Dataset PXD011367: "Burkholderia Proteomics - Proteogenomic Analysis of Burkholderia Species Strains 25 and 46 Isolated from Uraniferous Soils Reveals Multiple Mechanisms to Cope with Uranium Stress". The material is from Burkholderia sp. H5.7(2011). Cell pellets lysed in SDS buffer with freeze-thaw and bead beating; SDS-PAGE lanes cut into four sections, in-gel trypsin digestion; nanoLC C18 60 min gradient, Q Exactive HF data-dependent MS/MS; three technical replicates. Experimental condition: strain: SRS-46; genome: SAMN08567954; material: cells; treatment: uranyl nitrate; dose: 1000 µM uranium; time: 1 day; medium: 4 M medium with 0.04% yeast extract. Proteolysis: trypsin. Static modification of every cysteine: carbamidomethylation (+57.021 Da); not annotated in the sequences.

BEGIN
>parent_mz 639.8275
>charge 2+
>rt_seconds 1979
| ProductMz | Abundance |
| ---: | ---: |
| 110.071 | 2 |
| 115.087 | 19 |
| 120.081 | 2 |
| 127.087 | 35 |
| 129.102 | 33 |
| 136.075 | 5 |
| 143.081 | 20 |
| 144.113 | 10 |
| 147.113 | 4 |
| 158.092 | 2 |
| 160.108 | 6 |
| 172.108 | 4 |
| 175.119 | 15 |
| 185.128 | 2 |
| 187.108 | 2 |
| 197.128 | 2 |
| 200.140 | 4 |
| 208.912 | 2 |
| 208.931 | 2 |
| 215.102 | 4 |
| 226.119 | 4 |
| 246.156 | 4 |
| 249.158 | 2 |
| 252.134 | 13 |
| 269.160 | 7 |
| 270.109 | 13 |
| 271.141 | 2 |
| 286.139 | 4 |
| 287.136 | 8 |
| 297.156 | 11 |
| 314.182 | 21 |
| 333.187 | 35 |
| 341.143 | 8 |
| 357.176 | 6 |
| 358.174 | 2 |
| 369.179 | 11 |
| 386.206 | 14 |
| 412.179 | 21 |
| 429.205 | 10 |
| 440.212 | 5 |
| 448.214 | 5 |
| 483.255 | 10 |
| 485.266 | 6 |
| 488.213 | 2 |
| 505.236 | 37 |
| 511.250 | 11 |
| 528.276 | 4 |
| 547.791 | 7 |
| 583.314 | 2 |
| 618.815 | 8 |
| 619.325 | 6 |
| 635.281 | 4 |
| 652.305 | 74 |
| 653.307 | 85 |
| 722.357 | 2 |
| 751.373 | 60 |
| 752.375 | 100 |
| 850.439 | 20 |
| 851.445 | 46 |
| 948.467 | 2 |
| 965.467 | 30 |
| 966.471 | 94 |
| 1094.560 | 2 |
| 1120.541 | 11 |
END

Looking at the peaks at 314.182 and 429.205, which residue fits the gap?
A gap of 115.023 fits aspartate (D), residue mass 115.027.

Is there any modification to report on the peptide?
Yes (carbamylation on K3).

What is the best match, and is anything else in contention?
AAK[Carbamyl]DVVFGDSAR
Chance of being right: 0.90

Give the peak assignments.
mz,ion
115.087,a2
120.081,imm(F)
143.081,b2
158.092,y1-NH3
175.119,y1
187.108,int(DV-CO)
215.102,int(DV)
246.156,y2
287.136,int(K[Carbamyl]D)
297.156,b3-NH3
314.182,b3
333.187,y3
358.174,int(AK[Carbamyl]D)
386.206,int(K[Carbamyl]DV)
412.179,b4-NH3
429.205,b4
448.214,y4
488.213,y5-NH3
505.236,y5
511.250,b5-NH3
528.276,b5
635.281,y6-NH3
652.305,y6
751.373,y7
850.439,y8
965.467,y9

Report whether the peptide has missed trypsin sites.
Zero.

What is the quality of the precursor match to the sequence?
By calculation the m/z is 639.8255, which means an error of +3.2 ppm.

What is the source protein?
Chaperonin GroEL (groEL, Q9ZFE0, Burkholderia cepacia), residues 2 to 13; it is shared, with other genes numbering 3.

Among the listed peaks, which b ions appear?
b2, b3, b4 and b5.